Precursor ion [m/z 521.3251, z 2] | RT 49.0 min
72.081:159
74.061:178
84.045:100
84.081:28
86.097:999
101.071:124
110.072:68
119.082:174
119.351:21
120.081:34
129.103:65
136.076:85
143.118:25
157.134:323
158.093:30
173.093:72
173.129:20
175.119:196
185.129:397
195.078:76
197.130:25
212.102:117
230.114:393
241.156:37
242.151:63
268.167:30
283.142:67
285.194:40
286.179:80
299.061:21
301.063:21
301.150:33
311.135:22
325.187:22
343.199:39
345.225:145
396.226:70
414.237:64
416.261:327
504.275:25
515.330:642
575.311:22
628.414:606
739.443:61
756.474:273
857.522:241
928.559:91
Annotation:
175.12 y1
345.23 y3
416.26 y4
515.33 y5
628.41 y6
756.47 y7
857.52 y8
928.56 y9
185.13 b2
286.18 b3
414.24 b4
158.09 y1-NH3
739.44 y7-NH3
268.17 b3-H2O
396.23 b4-H2O
157.13 a2
173.09 internal-AT
212.10 internal-TQ-H2O
230.11 internal-TQ
242.15 internal-QI
283.14 internal-ATQ-H2O
301.15 internal-ATQ
325.19 internal-TQI-H2O
343.20 internal-TQI
72.08 V immonium
74.06 T immonium
84.05 Q-NH3 immonium
86.10 L/I immonium
101.07 Q immonium
Hits:
1. LATQIVAGLR [0.99]
Elemental formula: C46H84N14O13
Error: +1.4 ppm
Cleavages seen: 8 of 9
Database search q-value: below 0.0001

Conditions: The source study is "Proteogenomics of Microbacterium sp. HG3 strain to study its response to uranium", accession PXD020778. Organism(s): Microbacterium sp. Conditions of this sample: strain: HG3. Digestion was done with trypsin. Instrument of acquisition: Q Exactive HF.